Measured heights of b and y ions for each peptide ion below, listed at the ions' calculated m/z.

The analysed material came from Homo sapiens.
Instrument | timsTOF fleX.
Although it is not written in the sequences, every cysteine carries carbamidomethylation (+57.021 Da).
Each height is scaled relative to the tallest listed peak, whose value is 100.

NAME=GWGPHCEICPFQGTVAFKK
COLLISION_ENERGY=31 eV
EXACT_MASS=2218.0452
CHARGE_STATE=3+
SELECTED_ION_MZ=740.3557
m/z	intensidad %	asignación
493.313	49	y4
549.218	75	b9^2
561.819	69	y10^2
592.382	59	y5
597.745	100	b10^2
641.834	68	y11^2
671.279	70	b11^2
693.429	11	y6
735.308	63	b12^2
750.451	91	y7
824.314	42	b7
878.509	83	y8
937.398	41	b8
988.479	72	y17^2
1025.578	73	y9
1036.977	100	b18^2
1097.429	41	b9
1122.631	47	y10
1194.482	37	b10

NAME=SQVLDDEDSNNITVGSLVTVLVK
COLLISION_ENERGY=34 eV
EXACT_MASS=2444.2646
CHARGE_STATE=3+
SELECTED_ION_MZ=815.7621
m/z	intensidad %	asignación
315.166	25	b3
359.265	37	y3
428.250	42	b4
429.787	30	y8^2
458.334	22	y4
543.277	23	b5
558.355	100	y11^2
559.381	34	y5
658.304	13	b6
658.450	43	y6
771.534	39	y7
772.456	12	y15^2
787.347	66	b7
829.970	7	y16^2
858.566	41	y8
902.374	19	b8
915.587	65	y9
989.406	33	b9
1009.518	22	y19^2
1014.656	37	y10
1066.060	37	y20^2
1103.449	15	b10
1115.594	6	y21^2
1115.703	70	y11
1217.492	34	b11
1228.787	13	y12
1330.576	27	b12
1431.623	6	b13

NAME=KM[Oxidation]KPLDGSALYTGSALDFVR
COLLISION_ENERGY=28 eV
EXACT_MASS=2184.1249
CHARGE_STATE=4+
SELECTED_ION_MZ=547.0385
m/z	intensidad %	asignación
404.233	23	b3
421.256	32	y3
472.747	56	b9^2
483.256	55	y9^2
529.289	70	b10^2
536.283	89	y4
610.821	47	b11^2
649.367	67	y5
661.345	43	b12^2
689.855	52	b13^2
720.404	100	y6
728.875	46	y14^2
729.396	25	b6
733.371	36	b14^2
768.890	48	b15^2
786.418	28	b7
807.436	32	y7
864.457	50	y8
873.450	22	b8
882.945	46	b17^2
944.487	33	b9
955.505	14	y18^2
965.505	28	y9
1057.571	30	b10
1220.634	37	b11

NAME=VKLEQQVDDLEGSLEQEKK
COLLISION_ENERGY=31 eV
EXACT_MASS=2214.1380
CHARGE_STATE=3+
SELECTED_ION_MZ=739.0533
m/z	intensidad %	asignación
363.711	78	b6^2
404.250	56	y3
459.748	88	y8^2
470.297	29	b4
528.272	100	b9^2
532.309	40	y4
598.356	72	b5
649.335	36	b11^2
661.352	43	y5
677.846	83	b12^2
695.838	49	y12^2
721.362	34	b13^2
726.414	40	b6
745.373	43	y13^2
774.436	18	y6
777.904	77	b14^2
809.402	96	y14^2
825.483	62	b7
918.489	18	y8
937.953	25	y16^2
940.510	38	b8
994.495	47	y17^2
1047.532	63	y9
1055.537	21	b9
1058.542	59	y18^2
1168.621	50	b10

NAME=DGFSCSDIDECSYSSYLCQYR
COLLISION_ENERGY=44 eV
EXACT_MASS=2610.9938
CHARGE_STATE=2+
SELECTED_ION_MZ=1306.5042
m/z	intensidad %	asignación
567.187	50	b5
626.271	100	y4
739.356	81	y5
769.246	63	b7
989.451	61	y7
1076.483	61	y8
1126.399	35	b10

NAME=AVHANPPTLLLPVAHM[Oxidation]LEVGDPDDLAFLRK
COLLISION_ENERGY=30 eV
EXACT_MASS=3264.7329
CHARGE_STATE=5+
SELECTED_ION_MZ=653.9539
m/z	intensidad %	asignación
493.252	70	b5
537.801	100	y9^2
590.305	68	b6
623.825	97	y11^2
634.404	38	y5
747.488	78	y6
788.405	12	b8
901.489	55	b9
971.988	47	y17^2
977.541	12	y8
1010.556	76	b19^2
1014.573	34	b10
1127.657	36	b11
1189.621	16	y10

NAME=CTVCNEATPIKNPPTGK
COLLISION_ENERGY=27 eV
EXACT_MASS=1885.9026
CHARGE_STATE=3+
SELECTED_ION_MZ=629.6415
m/z	intensidad %	asignación
402.235	61	y4
476.285	90	y9^2
499.287	48	y5
526.809	65	y10^2
613.330	68	y6
683.870	83	y13^2
741.425	11	y7
763.885	100	y14^2
764.270	88	b6
813.419	90	y15^2
835.307	24	b7
863.943	74	y16^2
936.355	28	b8
951.562	32	y9

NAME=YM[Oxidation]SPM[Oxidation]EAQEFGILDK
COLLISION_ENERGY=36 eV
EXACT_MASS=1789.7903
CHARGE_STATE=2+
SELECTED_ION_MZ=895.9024
m/z	intensidad %	asignación
311.106	68	b2
398.138	58	b3
692.398	100	y6
949.499	54	y8
1020.536	13	y9
1149.579	30	y10
1393.667	33	y12

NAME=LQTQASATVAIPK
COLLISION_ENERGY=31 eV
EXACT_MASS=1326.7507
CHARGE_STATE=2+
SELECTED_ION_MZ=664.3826
m/z	intensidad %	asignación
242.150	55	b2
244.166	100	y2
343.198	65	b3
428.287	31	y4
471.256	65	b4
542.293	24	b5
628.403	33	y6
699.440	31	y7
700.362	51	b7
786.472	34	y8
857.509	57	y9
971.516	59	b10
985.568	34	y10
1084.600	61	b11
1086.615	63	y11

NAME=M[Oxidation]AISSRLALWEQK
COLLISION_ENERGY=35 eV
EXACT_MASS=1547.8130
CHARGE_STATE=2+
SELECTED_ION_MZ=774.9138
m/z	intensidad %	asignación
506.228	3	b5
590.293	23	y4
703.377	8	y5
774.414	37	y6
775.413	100	b7
846.450	16	b8
959.534	9	b9
1145.614	16	b10

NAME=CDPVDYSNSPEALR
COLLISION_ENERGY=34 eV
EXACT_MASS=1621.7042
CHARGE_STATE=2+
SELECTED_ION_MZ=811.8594
m/z	intensidad %	asignación
373.118	48	b3
472.186	83	b4
672.367	100	y6
750.276	19	b6
786.410	72	y7
837.308	74	b7
873.442	79	y8
1036.506	74	y9
1151.533	21	y10
1250.601	41	y11
1264.479	16	b11